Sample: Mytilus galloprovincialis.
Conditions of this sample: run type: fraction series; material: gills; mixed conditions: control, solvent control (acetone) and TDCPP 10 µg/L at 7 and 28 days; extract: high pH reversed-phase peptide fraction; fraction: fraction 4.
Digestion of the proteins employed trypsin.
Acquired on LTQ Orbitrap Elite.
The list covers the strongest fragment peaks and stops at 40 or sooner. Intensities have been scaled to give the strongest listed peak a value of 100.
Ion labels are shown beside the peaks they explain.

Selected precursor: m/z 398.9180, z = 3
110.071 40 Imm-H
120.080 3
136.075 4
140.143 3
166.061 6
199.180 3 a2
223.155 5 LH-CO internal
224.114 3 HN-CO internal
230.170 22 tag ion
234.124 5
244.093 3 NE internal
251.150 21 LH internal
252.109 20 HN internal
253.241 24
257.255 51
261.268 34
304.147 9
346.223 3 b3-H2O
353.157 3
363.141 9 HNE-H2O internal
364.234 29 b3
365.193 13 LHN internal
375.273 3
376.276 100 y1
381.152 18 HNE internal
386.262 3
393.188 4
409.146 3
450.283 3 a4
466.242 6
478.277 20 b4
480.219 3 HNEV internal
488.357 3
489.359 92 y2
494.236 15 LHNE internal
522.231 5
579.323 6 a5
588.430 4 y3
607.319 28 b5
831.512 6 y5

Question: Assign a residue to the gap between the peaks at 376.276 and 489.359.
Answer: They sit 113.083 apart, and that matches leucine or isoleucine (L/I) (residue mass 113.084).

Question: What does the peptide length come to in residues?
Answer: Residue count: 8.

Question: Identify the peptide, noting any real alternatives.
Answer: {"ILHNEVLK[+229.1629]": "90%", "IHLNEVLK[+229.1629]": "5%"}